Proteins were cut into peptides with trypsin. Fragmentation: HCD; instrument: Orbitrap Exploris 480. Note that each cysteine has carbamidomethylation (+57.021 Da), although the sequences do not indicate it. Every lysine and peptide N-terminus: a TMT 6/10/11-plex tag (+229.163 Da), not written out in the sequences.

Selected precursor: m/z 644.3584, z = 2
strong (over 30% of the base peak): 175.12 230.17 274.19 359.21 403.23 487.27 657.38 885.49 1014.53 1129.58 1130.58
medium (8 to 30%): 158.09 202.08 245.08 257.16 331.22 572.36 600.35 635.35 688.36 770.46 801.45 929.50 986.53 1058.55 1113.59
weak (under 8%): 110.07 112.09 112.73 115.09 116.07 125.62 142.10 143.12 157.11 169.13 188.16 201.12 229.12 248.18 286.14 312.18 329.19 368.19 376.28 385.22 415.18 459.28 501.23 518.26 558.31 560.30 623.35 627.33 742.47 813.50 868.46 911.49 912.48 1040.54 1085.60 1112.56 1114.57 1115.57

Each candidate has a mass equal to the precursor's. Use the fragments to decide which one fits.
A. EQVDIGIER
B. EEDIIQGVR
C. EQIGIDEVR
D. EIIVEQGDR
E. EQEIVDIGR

Best fit: C

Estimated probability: 99%
Assigned peaks:
* 175.12 = y1
* 274.19 = y2
* 403.23 = y3
* 518.26 = y4
* 688.36 = y6
* 801.45 = y7
* 929.50 = y8
* 359.21 = b1
* 487.27 = b2
* 600.35 = b3
* 657.38 = b4
* 770.46 = b5
* 885.49 = b6
* 1014.53 = b7
* 1113.59 = b8
* 157.11 = y1-H2O
* 158.09 = y1-NH3
* 257.16 = y2-NH3
* 385.22 = y3-H2O
* 501.23 = y4-NH3
* 911.49 = y8-H2O
* 912.48 = y8-NH3
* 868.46 = b6-NH3
* 331.22 = a1
* 459.28 = a2
* 572.36 = a3
* 742.47 = a5
* 986.53 = a7
* 1085.60 = a8
* 635.35 = parent-H2O^2+
* 201.12 = int. ID-CO
* 229.12 = int. ID
* 245.08 = int. DE
* 286.14 = int. GID
* 415.18 = int. GIDE
* 112.09 = immonium R-NH3
* 230.17 = cleaved tag